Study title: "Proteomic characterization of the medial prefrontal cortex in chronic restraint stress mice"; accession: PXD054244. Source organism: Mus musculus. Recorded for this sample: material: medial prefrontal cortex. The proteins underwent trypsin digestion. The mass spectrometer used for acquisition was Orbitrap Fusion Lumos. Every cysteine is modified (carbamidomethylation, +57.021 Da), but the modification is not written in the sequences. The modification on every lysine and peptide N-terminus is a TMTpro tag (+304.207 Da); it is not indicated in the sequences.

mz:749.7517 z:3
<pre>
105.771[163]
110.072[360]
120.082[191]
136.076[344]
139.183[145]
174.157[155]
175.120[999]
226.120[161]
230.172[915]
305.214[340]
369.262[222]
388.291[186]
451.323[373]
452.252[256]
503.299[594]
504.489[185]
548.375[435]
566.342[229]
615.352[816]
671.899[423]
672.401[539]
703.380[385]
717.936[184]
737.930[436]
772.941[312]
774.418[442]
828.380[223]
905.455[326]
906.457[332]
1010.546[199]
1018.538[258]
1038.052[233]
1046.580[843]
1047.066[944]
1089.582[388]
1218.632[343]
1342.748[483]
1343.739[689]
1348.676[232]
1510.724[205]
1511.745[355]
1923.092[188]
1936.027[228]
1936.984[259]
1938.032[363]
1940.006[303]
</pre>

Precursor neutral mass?
Mass (neutral) 2246.233 Da, computed as (m/z − 1.00728) × 3.

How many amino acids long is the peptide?
A total of 14 residues.

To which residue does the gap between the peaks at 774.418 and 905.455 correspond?
That is a gap of 131.037, so it matches methionine (M) (residue mass 131.040).

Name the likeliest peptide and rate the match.
KYEEALMAAEISQR 99%

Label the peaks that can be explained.
y1: 175.120
y4: 503.299
y6: 703.380
y7: 774.418
y8: 905.455
y9: 1018.538
y10: 1089.582
y11: 1218.632
y13: 1510.724
b1^2+: 369.262
b5^2+: 615.352
b6^2+: 671.899
b8^2+: 772.941
Y immonium: 136.076
intact tag: 305.214
b6^2+ M+1: 672.401
y8 M+1: 906.457